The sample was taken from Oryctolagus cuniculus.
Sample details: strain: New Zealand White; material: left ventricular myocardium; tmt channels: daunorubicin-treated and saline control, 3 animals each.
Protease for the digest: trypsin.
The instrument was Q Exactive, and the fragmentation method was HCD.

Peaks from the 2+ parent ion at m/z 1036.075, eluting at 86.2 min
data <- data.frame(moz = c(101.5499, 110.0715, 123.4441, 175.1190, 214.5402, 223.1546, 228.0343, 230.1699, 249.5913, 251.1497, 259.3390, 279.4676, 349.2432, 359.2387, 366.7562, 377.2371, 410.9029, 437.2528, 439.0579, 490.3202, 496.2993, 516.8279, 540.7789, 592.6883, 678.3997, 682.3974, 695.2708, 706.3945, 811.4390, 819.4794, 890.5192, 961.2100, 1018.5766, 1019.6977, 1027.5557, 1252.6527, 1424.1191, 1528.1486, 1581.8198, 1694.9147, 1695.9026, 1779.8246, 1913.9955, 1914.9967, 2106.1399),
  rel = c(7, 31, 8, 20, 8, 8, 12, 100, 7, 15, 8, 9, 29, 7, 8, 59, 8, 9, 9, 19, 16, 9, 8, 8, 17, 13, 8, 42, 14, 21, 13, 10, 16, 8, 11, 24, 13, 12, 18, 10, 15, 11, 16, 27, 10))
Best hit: [+229.1629]-FLSELAQLEESVHLAR, probability 99%
Modified residues: a TMT 6/10/11-plex tag on the N-terminus
Calculated mass: 2070.1312 Da
Share of listed intensity explained: 68%
Bonds covered: 11 of 15
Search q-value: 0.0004
From protein: Myomesin 2 (MYOM2, G1T4T6)
Residues: 109-124
Species: Oryctolagus cuniculus
Measured neutral mass: 2070.135 Da
Stretches of unproven order: S3-E4, L8-E9, S11-V12, L14-A15
What each peak is:
175.1190,y1
359.2387,y3
496.2993,y4
682.3974,y6
811.4390,y7
1252.6527,y11
1581.8198,y14
1694.9147,y15
377.2371,b1
490.3202,b2
706.3945,b4
819.4794,b5
890.5192,b6
1018.5766,b7
349.2432,a1
678.3997,a4
1027.5557,precursor-17^2+
223.1546,internal HL-28
251.1497,internal HL
437.2528,internal SVHL
110.0715,imm. H
230.1699,cleaved tag